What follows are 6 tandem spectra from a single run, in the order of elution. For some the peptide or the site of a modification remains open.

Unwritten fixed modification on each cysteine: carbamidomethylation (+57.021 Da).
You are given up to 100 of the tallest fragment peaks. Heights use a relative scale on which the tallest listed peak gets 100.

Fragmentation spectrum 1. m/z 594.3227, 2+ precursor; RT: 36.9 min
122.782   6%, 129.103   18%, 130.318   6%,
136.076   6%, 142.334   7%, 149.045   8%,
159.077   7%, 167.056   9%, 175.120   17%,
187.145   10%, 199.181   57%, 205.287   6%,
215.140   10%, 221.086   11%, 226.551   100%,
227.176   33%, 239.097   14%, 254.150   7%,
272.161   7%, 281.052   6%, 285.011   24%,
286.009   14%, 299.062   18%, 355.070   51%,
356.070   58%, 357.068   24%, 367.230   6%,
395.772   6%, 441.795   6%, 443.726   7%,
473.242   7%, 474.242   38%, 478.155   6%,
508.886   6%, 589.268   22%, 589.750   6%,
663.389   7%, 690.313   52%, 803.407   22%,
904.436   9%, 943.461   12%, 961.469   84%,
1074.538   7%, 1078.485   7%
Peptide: LLGTLTDGQNR, probability 99%
Calculated monoisotopic mass: 1186.6306 Da
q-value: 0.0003
From protein: Peptidase M20 dimerisation domain-containing protein (FOMPIDRAFT_1165018, S8E1F0)
Neutral mass: 1186.631 Da
Annotation:
159.08  internal-GT
175.12  y1
187.15  internal-TL-CO
199.18  a2
215.14  internal-TL
227.18  b2
254.15  internal-LGT-H2O
272.16  internal-LGT
367.23  b4-H2O
443.73  y8-H2O 2+
474.24  y4
589.27  y5
690.31  y6
803.41  y7
904.44  y8
943.46  y9-H2O
961.47  y9
1074.54  y10

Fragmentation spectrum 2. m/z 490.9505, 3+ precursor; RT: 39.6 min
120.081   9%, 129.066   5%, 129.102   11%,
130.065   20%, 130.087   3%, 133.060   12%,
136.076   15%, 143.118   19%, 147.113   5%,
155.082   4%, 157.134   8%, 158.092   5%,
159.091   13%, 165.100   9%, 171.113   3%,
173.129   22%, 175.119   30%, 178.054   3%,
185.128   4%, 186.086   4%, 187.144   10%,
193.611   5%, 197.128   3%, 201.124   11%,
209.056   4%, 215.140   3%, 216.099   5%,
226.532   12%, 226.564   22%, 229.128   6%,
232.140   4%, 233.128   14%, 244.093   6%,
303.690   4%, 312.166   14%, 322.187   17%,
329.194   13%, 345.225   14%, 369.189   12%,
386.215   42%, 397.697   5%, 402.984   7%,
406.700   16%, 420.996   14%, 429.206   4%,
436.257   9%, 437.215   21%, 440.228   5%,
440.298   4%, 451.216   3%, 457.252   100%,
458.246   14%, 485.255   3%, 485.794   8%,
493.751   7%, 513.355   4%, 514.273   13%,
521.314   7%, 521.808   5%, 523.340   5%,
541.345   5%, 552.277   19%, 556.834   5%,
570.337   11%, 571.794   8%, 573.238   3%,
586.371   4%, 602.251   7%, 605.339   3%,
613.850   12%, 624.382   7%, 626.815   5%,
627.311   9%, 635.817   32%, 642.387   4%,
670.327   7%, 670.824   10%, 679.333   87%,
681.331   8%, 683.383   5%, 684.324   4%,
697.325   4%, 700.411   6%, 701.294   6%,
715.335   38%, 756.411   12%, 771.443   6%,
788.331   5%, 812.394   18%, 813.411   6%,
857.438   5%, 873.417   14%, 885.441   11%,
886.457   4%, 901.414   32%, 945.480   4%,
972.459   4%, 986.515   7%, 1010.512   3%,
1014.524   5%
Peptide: RLLGTTENQLGIR, probability 90%
Calculated monoisotopic mass: 1469.8314 Da
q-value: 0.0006
From protein: Formate dehydrogenase (FOMPIDRAFT_1039841, S8G416)
Neutral mass: 1469.830 Da
Annotation:
158.09  y1-NH3
175.12  y1
345.23  y3
440.30  b4
513.36  a5
523.34  b5-H2O
541.35  b5
586.37  y5
624.38  b6-H2O
642.39  b6
683.38  y6-NH3
700.41  y6
771.44  b7
1014.52  y9-NH3
Further peaks fit a co-eluting peptide: LSQDRDWLAGPGR [z=3] - b2 201.12, y2 232.14, y3 329.19, y4 386.22, y5 457.25, y6 570.34, b6 715.34, y7 756.41, b7 901.41

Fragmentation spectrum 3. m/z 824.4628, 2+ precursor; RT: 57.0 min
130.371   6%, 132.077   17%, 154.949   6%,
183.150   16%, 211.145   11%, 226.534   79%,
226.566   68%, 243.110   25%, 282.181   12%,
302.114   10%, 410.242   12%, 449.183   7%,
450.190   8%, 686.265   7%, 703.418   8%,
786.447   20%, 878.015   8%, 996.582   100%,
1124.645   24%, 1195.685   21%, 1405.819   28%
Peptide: NQPIAQPLPSALATAR, probability 90%
Calculated monoisotopic mass: 1646.9104 Da
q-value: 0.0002
Neutral mass: 1646.911 Da
Annotation:
183.15  internal-PI-CO
211.15  internal-PI
243.11  b2
282.18  internal-PIA
410.24  internal-QPIA
703.42  y14 2+
786.45  y8
996.58  y10
1124.65  y11
1195.69  y12
1405.82  y14

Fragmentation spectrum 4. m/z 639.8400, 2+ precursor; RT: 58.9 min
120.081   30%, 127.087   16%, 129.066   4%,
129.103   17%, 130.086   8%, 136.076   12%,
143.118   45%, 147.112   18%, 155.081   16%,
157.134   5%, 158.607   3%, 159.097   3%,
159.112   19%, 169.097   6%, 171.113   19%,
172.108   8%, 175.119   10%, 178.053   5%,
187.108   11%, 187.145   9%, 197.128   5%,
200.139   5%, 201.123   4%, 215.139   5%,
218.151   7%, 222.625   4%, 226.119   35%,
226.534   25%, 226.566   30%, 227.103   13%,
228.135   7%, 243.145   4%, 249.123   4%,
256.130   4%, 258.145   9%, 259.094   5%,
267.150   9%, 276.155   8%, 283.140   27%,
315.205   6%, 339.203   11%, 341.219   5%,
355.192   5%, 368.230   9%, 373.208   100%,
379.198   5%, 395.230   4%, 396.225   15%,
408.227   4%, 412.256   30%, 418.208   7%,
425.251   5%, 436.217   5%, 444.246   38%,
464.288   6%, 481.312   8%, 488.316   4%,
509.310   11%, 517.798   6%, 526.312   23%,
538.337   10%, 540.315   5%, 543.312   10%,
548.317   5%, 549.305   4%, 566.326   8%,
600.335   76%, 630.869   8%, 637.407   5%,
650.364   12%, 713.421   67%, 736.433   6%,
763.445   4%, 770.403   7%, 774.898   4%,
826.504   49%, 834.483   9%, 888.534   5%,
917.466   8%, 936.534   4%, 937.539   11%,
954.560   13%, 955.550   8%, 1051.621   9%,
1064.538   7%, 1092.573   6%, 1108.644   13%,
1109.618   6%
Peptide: LTFFETGAPPAK, probability 90%
Calculated monoisotopic mass: 1277.6656 Da
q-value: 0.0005
From protein: Nucleolar protein 56 (FOMPIDRAFT_1027507, S8G535)
Neutral mass: 1277.665 Da
Annotation:
120.08  imm. F
129.10  y1-H2O
130.09  y1-NH3
147.11  y1
187.15  a2
197.13  b2-H2O
200.14  y2-H2O
201.12  y2-NH3
215.14  b2
218.15  y2
315.21  y3
395.23  y4-NH3
412.26  y4
540.32  y6
770.40  y8
917.47  y9
1064.54  y10
Further peaks fit a co-eluting peptide: GLGPQLIGVAPEK [z=2] - b2 171.11, b3 228.14, y2 276.16, y3 373.21, y4 444.25, y5 543.31, b6 566.33, y6 600.34, y7 713.42, b8 736.43, y8 826.50, y9 954.56

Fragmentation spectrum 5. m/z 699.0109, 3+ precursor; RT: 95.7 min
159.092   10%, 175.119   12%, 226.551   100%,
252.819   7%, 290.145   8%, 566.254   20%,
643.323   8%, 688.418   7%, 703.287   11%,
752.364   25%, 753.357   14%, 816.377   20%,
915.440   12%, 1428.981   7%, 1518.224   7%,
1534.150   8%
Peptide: LHCYELVLDSLSVFEDR, probability 90%
Calculated monoisotopic mass: 2094.0092 Da
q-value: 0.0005
From protein: Nucleoporin (FOMPIDRAFT_98858, S8EKM3)
Neutral mass: 2094.011 Da
Annotation:
175.12  y1
290.15  y2
566.25  y4
703.29  b5
752.36  y6
816.38  b6
915.44  b7

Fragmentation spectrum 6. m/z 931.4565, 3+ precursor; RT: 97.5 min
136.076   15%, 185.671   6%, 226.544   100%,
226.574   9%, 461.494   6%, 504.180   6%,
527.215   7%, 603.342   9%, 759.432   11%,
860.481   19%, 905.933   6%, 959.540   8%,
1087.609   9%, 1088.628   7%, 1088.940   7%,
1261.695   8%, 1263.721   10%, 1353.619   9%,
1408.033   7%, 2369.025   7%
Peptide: [Gln->pyro-Glu]-QGGTEAVAFHVPDYSYGAVTGVVESIR, probability 60%; another sequence or form, probability 40%
Neutral mass: 2791.348 Da
Annotation:
136.08  imm. Y
527.22  b6
603.34  y5
759.43  y7
860.48  y8
959.54  y9
1087.61  y11

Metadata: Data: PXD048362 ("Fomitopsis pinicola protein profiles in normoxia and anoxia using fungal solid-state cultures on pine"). Sample from Fomitopsis pinicola. Digestion: trypsin. Acquisition was done on Orbitrap Exploris 480.